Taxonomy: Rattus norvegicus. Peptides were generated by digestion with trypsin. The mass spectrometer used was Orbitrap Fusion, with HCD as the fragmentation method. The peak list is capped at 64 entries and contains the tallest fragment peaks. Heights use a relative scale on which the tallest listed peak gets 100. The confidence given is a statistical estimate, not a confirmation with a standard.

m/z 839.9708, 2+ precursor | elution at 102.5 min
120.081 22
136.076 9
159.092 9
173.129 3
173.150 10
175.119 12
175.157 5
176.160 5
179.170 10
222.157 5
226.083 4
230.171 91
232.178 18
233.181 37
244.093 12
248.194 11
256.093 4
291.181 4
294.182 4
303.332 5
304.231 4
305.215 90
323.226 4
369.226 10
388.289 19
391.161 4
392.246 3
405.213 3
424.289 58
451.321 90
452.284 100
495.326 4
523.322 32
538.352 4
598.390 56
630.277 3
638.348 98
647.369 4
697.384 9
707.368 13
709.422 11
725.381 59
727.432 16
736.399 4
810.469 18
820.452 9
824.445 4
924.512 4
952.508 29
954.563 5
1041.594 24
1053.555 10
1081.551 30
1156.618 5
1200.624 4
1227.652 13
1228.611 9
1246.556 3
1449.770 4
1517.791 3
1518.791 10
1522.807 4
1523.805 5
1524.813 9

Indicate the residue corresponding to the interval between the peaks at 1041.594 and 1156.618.
The residue mass of aspartate (D) is 115.027, which matches the gap of 115.024.

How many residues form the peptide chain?
The peptide is 9 residues long.

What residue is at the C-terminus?
Residue: lysine (K).

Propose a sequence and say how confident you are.
(+304.21)-FADSLNEFK(+304.21) [very strong]

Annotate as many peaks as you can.
imm F 120.081, internal NE-H2O 226.083, internal NE 244.093, cleaved tag 305.215, internal NEF 391.161, a1 424.289, y1 451.321, b1 452.284, a2 495.326, b2 523.322, y2 598.390, b3 638.348, a4 697.384, b4-H2O 707.368, y3-H2O 709.422, b4 725.381, y3 727.432, b5-H2O 820.452, y4-NH3 824.445, a6 924.512, b6 952.508, y5 954.563, y6 1041.594, a7 1053.555, b7 1081.551, y7 1156.618, a8 1200.624, y8 1227.652, b8 1228.611